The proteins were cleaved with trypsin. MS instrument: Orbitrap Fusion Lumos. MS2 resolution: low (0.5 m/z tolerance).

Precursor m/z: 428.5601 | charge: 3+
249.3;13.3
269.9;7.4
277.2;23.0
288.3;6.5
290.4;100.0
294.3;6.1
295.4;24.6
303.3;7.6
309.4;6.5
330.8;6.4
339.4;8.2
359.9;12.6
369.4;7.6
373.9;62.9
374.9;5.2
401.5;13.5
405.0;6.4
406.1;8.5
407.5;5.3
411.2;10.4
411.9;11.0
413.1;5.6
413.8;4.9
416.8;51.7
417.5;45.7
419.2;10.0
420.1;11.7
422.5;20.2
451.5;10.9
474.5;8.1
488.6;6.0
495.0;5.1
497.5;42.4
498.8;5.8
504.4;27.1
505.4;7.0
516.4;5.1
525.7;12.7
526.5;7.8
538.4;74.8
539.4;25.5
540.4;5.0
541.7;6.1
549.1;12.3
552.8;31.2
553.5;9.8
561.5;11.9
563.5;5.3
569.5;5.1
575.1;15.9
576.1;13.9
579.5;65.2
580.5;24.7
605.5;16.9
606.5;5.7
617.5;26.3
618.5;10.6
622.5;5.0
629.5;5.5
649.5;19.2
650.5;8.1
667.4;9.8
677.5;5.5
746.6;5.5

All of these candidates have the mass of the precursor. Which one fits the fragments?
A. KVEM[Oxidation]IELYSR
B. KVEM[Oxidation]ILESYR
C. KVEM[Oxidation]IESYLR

C, sequence KVEM[Oxidation]IESYLR. Matched ions (b and y): 8 for A, 5 for B and 12 for C.

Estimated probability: 85%
Labelled peaks:
mz,ion
288.3,y2
451.5,y3
538.4,y4
667.4,y5
504.4,b4
617.5,b5
309.4,b5++
746.6,b6
373.9,b6++
417.5,b7++
498.8,b8++
339.4,b3-H2O
505.4,b4 iso1
539.4,y4 iso1
618.5,b5 iso1